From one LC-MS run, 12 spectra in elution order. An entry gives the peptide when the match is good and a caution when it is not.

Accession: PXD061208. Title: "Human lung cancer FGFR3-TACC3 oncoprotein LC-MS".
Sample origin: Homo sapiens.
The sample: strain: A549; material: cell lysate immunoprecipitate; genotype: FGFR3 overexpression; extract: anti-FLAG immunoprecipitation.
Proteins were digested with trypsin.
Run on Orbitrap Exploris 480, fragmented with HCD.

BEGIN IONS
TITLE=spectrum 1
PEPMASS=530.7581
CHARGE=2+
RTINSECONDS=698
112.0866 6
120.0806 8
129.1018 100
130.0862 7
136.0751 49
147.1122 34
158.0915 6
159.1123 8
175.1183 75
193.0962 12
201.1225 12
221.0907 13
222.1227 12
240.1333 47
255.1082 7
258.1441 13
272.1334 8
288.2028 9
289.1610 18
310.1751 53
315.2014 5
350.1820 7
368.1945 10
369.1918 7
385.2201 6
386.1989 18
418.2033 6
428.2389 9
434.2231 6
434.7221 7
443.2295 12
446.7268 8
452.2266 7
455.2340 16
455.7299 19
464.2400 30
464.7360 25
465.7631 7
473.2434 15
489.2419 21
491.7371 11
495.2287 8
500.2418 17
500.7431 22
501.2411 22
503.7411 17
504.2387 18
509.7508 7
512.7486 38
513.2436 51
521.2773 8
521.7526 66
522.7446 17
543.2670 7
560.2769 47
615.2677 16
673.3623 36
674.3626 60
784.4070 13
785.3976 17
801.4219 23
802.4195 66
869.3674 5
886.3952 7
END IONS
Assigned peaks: none
Plausible peptides: no confident match
Seems to contain ions of: EKQLAAENR [z=2] - y1 175.1183, b2 258.1441, y2 289.1610, y3 418.2033, y4 489.2419, y5 560.2769, y6 673.3623, y7 801.4219

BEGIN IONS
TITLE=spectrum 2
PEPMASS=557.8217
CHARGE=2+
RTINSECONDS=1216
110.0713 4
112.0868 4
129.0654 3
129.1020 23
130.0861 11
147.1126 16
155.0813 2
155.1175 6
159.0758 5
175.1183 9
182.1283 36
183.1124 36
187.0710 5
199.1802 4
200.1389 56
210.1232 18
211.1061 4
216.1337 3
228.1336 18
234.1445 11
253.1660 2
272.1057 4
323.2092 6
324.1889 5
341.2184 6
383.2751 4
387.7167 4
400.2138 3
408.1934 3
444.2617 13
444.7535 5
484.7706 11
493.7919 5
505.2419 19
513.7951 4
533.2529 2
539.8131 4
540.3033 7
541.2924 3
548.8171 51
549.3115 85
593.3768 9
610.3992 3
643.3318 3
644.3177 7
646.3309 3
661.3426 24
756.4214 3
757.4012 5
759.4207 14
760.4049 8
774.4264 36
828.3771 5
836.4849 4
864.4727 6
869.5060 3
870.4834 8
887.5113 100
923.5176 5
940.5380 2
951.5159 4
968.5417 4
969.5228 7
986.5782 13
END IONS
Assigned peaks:
y1	147.1126
y2	234.1445
y3	408.1934
y4	505.2419
y5	661.3426
y6	774.4264
y6^2+	387.7167
y7	887.5113
y7^2+	444.2617
y8	986.5782
y8^2+	493.7919
b2	228.1336
b3	341.2184
b5	610.3992
b8	968.5417
b8^2+	484.7706
y1-H2O	129.1020
y1-NH3	130.0861
y2-H2O	216.1337
y5-H2O	643.3318
y5-NH3	644.3177
y6-H2O	756.4214
y6-NH3	757.4012
y7-H2O	869.5060
y7-NH3	870.4834
b2-H2O	210.1232
b2-NH3	211.1061
b3-H2O	323.2092
b3-NH3	324.1889
b5-NH3	593.3768
b7-NH3	864.4727
a2	200.1389
a8	940.5380
precursor-H2O^2+	548.8171
precursor-NH3^2+	549.3115
int. PC[+71.0371]	272.1057
int. LIR	383.2751
int. IRPC[+71.0371]	541.2924
imm. R-NH3	112.0868
Plausible peptides:
#1 QVLIRPC[+71.0371]SK (0.90)

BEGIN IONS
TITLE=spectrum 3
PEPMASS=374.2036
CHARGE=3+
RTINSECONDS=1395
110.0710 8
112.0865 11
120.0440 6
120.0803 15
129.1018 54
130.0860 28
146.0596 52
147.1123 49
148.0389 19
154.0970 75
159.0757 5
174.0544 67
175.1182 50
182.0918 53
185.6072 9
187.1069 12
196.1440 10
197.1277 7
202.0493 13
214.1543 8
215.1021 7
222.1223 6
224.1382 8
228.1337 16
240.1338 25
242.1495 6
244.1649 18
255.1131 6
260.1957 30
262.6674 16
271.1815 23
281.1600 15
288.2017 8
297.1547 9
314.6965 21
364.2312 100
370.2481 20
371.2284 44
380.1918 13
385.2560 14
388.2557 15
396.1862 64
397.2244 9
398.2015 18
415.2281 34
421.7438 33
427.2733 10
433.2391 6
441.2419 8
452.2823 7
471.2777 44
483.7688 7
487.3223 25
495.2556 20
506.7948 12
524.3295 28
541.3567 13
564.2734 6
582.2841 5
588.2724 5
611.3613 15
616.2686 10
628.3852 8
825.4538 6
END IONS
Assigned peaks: none
Plausible peptides: unknown

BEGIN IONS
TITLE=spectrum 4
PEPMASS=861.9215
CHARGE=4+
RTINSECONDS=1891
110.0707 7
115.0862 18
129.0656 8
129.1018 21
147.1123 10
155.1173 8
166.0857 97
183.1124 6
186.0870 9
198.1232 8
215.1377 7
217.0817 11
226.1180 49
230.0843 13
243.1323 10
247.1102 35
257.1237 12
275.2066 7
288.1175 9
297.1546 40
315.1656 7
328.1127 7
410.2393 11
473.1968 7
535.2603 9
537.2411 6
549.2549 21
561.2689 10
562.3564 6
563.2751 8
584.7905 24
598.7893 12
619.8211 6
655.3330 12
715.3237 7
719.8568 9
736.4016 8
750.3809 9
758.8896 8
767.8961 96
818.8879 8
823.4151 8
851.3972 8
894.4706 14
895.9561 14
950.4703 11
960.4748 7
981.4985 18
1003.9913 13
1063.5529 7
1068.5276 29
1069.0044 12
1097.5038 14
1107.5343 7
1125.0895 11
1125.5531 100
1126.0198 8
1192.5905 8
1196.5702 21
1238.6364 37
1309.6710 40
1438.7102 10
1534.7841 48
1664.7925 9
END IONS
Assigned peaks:
y1	147.1123
y2	275.2066
y5	562.3564
y6	736.4016
y8	894.4706
y9	981.4985
y10	1068.5276
y11	1125.5531
y11^2+	563.2751
y12	1238.6364
y12^2+	619.8211
y15	1534.7841
y15^2+	767.8961
y18^2+	895.9561
y19^2+	960.4748
y20^2+	1003.9913
b2	247.1102
b5	561.2689
b10	1097.5038
b10^2+	549.2549
b11	1196.5702
b11^2+	598.7893
b12^2+	655.3330
b13^2+	719.8568
y1-H2O	129.1018
y11-H2O	1107.5343
y15-H2O^2+	758.8896
y16-NH3^2+	823.4151
y32-NH3^2+	1664.7925
b2-CH4SO	183.1124
b15-H2O^2+	818.8879
int. AG	129.0656
int. GQ	186.0870
int. QP-CO	198.1232
int. LE-CO	215.1377
int. ES	217.0817
int. QP	226.1180
int. LE	243.1323
int. AGQ	257.1237
int. SEA	288.1175
int. PQA	297.1546
int. SNL	315.1656
int. PQAL	410.2393
imm. H	110.0707
Plausible peptides:
#1 VM[+15.9949]SNLVEHNGVLESEAGQPQALGSSGTC[+71.0371]SSLKK (0.90)

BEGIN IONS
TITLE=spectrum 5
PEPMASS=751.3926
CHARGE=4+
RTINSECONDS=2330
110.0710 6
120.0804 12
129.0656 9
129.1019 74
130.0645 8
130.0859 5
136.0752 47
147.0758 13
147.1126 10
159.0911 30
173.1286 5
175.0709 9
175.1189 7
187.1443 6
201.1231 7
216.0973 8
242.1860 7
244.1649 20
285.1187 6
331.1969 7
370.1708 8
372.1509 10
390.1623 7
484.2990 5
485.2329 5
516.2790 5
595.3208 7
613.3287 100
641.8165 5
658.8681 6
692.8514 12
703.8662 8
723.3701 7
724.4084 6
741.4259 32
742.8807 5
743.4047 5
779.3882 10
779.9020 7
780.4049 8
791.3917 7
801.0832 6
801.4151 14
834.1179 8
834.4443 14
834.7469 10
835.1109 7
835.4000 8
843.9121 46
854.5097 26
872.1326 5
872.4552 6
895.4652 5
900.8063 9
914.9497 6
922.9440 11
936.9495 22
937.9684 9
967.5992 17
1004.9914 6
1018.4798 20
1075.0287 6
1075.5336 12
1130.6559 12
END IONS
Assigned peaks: none
Plausible peptides: unknown

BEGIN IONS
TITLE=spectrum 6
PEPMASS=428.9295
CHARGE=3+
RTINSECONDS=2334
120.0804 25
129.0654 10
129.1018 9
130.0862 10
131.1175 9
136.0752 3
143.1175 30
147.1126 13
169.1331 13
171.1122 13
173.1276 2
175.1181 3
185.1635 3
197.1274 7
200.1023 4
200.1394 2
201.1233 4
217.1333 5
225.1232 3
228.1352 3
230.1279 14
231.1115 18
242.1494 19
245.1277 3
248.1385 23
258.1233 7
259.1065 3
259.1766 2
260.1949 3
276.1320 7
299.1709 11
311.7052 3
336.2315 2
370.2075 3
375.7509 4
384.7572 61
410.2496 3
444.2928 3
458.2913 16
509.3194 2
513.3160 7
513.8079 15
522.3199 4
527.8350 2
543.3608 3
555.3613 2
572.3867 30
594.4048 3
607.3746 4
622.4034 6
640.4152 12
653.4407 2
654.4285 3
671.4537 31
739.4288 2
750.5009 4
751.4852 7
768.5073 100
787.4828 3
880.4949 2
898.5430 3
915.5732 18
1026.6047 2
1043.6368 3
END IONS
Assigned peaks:
y1	175.1181
y6	787.4828
y7	915.5732
y7^2+	458.2913
y8	1043.6368
y8^2+	522.3199
b2	242.1494
b3	370.2075
y7-NH3	898.5430
y8-NH3	1026.6047
y8-H2O^2+	513.3160
y8-NH3^2+	513.8079
b2-NH3	225.1232
Plausible peptides:
#1 QIQKLETRIR (0.50)
#2 another sequence or form (0.50)

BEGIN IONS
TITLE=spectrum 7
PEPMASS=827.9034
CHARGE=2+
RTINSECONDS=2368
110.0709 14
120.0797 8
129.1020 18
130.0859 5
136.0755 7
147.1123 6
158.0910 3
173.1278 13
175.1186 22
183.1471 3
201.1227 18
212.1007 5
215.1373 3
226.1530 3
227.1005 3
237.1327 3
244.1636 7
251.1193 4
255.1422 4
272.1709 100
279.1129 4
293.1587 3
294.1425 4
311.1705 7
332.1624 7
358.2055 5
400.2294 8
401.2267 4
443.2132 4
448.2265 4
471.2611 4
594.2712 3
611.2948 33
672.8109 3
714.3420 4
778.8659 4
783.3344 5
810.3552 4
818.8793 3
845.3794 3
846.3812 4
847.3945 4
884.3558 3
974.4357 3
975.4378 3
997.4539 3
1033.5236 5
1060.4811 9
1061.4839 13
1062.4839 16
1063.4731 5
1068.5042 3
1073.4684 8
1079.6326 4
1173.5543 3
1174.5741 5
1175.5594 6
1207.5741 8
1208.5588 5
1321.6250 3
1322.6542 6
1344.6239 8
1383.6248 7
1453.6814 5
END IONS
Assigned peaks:
y1	175.1186
y2	272.1709
y9	1033.5236
y10	1207.5741
y11	1344.6239
y11^2+	672.8109
b2	212.1007
b3	311.1705
b4	448.2265
b7	884.3558
b8	997.4539
b9	1068.5042
b12	1383.6248
y1-NH3	158.0910
y2-NH3	255.1422
b3-H2O	293.1587
b3-NH3	294.1425
precursor-H2O^2+	818.8793
int. SL-CO	173.1278
int. SL	201.1227
int. VH	237.1327
imm. H	110.0709
imm. F	120.0797
Plausible peptides:
#1 NPVHC[+71.0371]FDLASLDPR (0.90)

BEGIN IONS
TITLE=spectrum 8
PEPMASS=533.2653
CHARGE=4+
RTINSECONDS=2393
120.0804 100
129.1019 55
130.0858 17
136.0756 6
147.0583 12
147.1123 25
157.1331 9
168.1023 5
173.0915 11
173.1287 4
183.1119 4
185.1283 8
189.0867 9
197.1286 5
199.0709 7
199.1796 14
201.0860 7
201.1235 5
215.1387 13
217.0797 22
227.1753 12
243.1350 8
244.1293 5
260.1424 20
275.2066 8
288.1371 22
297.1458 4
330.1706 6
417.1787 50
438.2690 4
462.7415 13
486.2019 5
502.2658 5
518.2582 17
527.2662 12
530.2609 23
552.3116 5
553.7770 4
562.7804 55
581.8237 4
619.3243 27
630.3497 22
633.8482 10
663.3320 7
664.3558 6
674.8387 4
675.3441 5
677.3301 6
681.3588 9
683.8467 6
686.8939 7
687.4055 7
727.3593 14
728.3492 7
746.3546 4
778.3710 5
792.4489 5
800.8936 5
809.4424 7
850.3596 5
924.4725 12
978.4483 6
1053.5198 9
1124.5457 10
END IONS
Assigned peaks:
y1	147.1123
y2	275.2066
y3	438.2690
y4	552.3116
y5	681.3588
y6	809.4424
y7	924.4725
y7^2+	462.7415
y8	1053.5198
y8^2+	527.2662
y9	1124.5457
y9^2+	562.7804
y10^2+	619.3243
y11^2+	683.8467
y12^2+	727.3593
y13^2+	800.8936
b2	288.1371
b3	417.1787
b4	530.2609
b5	677.3301
y1-H2O	129.1019
y1-NH3	130.0858
y8-H2O^2+	518.2582
y9-H2O^2+	553.7770
y11-H2O^2+	674.8387
b6-H2O	746.3546
a1	147.0583
a2	260.1424
a4	502.2658
int. LA-CO	157.1331
int. AE-CO	173.0915
int. LA	185.1283
int. SE-CO	189.0867
int. SE-H2O	199.0709
int. AE	201.0860
int. LE-CO	215.1387
int. SE	217.0797
int. LE	243.1350
int. DK	244.1293
imm. F	120.0804
imm. Y	136.0756
y11-H2O^2+ isotope	675.3441
Plausible peptides:
#1 C[+71.0371]LELFSELAEDKENYKK (0.90)

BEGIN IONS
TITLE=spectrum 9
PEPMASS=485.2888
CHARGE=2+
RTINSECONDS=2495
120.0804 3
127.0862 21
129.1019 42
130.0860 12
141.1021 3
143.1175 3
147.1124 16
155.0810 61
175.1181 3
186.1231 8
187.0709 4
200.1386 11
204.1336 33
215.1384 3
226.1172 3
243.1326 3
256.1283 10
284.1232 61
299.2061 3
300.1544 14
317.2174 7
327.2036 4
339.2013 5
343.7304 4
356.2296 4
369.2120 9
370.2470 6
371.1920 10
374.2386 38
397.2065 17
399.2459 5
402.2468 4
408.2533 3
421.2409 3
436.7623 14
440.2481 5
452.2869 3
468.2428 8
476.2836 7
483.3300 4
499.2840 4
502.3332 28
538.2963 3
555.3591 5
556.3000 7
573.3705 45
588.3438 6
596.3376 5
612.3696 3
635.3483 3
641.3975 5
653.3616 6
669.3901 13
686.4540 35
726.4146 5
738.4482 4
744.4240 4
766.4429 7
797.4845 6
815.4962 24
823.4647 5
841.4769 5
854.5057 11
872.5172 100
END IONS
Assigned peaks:
y1	147.1124
y8	841.4769
y8^2+	421.2409
b2	186.1231
b5	499.2840
b6	612.3696
b7	726.4146
b8	823.4647
y1-H2O	129.1019
y1-NH3	130.0860
y7-H2O	766.4429
precursor-H2O^2+	476.2836
Plausible peptides:
#1 KGAEIINPK (0.65)
#2 another sequence or form (0.35)
Another precursor seems to contribute: LPQLLSSESVNLR [z=3] - y1 175.1181, b3 339.2013, y3 402.2468, b4 452.2869, y5 588.3438

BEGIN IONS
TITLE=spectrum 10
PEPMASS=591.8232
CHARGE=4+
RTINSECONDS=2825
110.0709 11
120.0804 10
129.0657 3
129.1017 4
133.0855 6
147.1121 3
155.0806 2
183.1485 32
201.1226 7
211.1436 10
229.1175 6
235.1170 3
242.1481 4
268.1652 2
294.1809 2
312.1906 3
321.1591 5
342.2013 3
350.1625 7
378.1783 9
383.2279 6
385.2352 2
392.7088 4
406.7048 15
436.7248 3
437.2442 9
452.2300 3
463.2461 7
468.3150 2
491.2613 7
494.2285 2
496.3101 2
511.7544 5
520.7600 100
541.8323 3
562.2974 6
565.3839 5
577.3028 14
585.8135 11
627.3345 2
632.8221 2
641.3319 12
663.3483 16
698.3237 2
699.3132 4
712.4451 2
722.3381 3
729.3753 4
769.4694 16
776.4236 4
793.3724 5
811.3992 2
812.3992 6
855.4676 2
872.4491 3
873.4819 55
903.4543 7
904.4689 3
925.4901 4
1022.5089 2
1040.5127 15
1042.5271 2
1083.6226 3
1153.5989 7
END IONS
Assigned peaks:
y1	147.1121
y2	321.1591
y3	378.1783
y4	491.2613
y5	562.2974
y6	663.3483
y7	776.4236
y8	873.4819
y8^2+	437.2442
y10	1083.6226
b2	235.1170
b6	699.3132
b6^2+	350.1625
b7	812.3992
b7^2+	406.7048
b8	925.4901
b8^2+	463.2461
b9	1040.5127
b9^2+	520.7600
b10	1153.5989
b10^2+	577.3028
b11^2+	641.3319
y1-H2O	129.1017
y8-H2O	855.4676
b9-H2O	1022.5089
b9-H2O^2+	511.7544
b11-NH3^2+	632.8221
int. PL-CO	183.1485
int. LD-CO	201.1226
int. PL	211.1436
int. LD	229.1175
int. LQ	242.1481
int. PIT-H2O	294.1809
int. PIT	312.1906
int. LLD	342.2013
int. PITA	383.2279
int. PITAL	496.3101
imm. H	110.0709
Plausible peptides:
#1 HPPHTELLDLQPLPITALGC[+71.0371]K (0.90)

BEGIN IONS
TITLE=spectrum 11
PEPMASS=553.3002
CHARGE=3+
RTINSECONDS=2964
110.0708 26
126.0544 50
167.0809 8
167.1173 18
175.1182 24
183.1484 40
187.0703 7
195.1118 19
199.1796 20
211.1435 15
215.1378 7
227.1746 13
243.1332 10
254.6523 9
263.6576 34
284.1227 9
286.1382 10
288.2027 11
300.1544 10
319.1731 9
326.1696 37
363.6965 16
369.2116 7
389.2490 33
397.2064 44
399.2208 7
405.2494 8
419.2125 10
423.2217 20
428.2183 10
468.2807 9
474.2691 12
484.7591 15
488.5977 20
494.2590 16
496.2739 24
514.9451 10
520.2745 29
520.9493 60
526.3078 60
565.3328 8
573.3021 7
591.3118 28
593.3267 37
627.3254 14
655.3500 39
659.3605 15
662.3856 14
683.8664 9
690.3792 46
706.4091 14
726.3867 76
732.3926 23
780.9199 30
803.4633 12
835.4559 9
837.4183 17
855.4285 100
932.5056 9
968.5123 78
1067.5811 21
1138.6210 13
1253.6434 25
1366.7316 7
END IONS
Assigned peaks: none
Plausible peptides: unassigned

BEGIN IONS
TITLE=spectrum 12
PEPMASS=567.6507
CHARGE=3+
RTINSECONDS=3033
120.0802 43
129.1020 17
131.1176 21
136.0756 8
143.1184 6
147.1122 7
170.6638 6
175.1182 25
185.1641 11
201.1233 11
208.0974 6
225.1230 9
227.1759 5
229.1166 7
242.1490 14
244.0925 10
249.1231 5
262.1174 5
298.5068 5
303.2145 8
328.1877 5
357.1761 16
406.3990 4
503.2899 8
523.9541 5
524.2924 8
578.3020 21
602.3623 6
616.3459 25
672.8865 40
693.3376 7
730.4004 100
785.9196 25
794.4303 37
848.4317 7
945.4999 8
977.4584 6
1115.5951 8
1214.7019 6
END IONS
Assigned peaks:
y1	175.1182
y5	578.3020
y11^2+	616.3459
y12^2+	672.8865
y13^2+	730.4004
y14^2+	794.4303
b2	242.1490
b3	357.1761
y10-NH3	1115.5951
y14-NH3^2+	785.9196
b2-NH3	225.1230
int. DI-CO	201.1233
int. IL	227.1759
int. DI	229.1166
int. QD	244.0925
int. DIV	328.1877
imm. F	120.0802
Plausible peptides:
#1 IQDIVGILRDFGAQR (0.98)